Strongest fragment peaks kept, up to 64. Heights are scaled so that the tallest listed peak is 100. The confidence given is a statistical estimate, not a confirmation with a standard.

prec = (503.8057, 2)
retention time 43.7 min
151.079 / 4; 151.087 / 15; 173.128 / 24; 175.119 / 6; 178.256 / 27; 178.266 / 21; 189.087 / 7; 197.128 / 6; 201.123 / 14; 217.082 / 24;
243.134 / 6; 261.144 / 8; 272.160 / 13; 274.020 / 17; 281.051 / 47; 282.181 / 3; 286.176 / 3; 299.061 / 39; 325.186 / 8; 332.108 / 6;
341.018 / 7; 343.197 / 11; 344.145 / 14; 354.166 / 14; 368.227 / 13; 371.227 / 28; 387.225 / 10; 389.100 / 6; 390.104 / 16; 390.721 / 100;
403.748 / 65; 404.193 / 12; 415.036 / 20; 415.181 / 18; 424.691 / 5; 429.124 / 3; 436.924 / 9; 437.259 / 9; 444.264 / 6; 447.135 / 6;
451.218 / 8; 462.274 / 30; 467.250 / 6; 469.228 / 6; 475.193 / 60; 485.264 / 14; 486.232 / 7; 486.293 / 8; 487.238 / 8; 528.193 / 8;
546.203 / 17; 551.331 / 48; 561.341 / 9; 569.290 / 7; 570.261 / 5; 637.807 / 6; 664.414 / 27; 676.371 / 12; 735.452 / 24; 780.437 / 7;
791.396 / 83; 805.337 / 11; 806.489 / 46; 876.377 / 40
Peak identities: y1 +R (175.119), y4 +FTK (551.331), y5 +L (664.414), y6 +A (735.452), y6++ (368.227), y7 +A (806.489), y7++ (403.748), b2 +SI (201.123), b3 +A (272.160), b4 +A (343.197), b4-H2O (325.186), a2 (173.128)
Top candidate: SIAALFTKR (prob. 99%)
Formula: C46H79N13O12; Theoretical neutral mass: 1005.5971 Da; Backbone bonds with an ion: 5 of 8; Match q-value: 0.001; Taxon: Homo sapiens; Observed mass: 1005.597 Da

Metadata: Sampled organism(s): Homo sapiens. Sample details: material: brain tumor tissue; clinical group: medulloblastoma; extract: HLA class I immunoprecipitation (W6/32). These peptides were analyzed without prior protease digestion. The mass spectrometer used was Orbitrap Fusion Lumos, with CID as the fragmentation method.